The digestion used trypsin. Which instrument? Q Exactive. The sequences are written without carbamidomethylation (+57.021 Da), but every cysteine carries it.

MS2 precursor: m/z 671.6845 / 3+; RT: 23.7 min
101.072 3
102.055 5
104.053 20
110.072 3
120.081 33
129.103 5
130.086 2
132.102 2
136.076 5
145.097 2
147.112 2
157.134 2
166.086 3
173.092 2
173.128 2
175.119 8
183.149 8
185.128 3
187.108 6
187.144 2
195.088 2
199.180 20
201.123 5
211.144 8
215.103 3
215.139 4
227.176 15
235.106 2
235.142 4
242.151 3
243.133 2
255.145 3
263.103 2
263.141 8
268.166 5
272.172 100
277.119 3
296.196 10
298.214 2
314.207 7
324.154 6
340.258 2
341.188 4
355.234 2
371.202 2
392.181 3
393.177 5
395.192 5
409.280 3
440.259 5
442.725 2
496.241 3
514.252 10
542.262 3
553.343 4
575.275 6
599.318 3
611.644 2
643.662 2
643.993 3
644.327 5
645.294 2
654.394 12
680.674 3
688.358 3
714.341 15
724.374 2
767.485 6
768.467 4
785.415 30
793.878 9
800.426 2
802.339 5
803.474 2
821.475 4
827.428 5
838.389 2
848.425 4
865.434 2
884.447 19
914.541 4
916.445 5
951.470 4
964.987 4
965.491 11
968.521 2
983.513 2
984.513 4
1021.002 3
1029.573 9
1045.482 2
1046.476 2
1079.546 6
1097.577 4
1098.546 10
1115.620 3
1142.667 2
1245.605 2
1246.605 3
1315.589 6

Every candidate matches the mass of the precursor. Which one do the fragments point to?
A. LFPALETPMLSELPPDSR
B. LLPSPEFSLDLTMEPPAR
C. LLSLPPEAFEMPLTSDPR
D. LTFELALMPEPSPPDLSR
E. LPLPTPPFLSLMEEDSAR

Pick C, LLSLPPEAFEMPLTSDPR.

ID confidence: 99%
Assigned peaks:
imm E 102.055
imm M 104.053
imm F 120.081
int LS-28 173.128
y1 175.119
int LP-28 183.149
int LT-28 187.144
a2 199.180
int LS 201.123
int LP 211.144
int LT 215.139
b2 227.176
y2-17 255.145
y2 272.172
int FE 277.119
b3-18 296.196
b3 314.207
int PPE 324.154
int PPEA 395.192
b4-18 409.280
y9-18(2+) 514.252
int PPEAF 542.262
y5 575.275
y6 688.358
y7 785.415
y14(2+) 793.878
b8-18 803.474
b8 821.475
y8 916.445
y9 1045.482
b10 1097.577
y11-18 1245.605
y11-18 isotope 1246.605